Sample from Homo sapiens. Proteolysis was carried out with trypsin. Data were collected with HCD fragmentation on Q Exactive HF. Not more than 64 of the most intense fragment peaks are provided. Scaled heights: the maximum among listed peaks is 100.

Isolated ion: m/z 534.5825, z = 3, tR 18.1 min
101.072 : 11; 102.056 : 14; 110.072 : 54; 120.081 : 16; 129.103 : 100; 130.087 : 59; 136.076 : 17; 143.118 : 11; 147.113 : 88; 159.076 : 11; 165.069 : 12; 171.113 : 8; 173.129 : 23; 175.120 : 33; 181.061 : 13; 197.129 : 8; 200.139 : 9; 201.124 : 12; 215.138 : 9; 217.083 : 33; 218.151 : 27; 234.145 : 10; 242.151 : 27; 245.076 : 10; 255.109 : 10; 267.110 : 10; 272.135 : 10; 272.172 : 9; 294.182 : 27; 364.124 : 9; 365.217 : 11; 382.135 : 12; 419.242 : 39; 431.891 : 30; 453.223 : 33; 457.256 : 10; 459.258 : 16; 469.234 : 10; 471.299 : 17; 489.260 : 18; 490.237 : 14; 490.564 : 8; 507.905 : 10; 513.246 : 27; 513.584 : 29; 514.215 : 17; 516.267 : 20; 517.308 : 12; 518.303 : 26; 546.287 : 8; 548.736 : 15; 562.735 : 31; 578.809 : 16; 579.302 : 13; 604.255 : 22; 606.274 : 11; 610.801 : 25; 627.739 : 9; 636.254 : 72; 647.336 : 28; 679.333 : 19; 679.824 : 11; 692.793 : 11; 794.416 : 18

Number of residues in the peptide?
The peptide has 13 residues.

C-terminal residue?
Lysine [K].

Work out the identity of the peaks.
y1+ +K = 147.113 | y2+ +A = 218.151 | y8++ = 489.260 | y10++ +NE = 610.801 | y11++ +H = 679.333 | y11+++ = 453.223 | b2+ +DE = 245.076 | b3+ +H = 382.135 | b9++ = 562.735 | b10++ +M(+15.99) = 636.254 | b11++ +L = 692.793 | y1-H2O+ = 129.103 | y1-NH3+ = 130.087 | y2-H2O+ = 200.139 | y2-NH3+ = 201.124 | y11-CH4SO++ = 647.336 | b3-H2O+ = 364.124 | b10-NH3++ = 627.739 | a2+ = 217.083 | parent-CH4SO+++ = 513.246 | imm. E = 102.056 | imm. H = 110.072 | parent-CH4SO+++ isotope = 513.584

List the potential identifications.
DEHNEERDVM(+15.99)LAK
Confidence: 99%
Other possibilities: n/a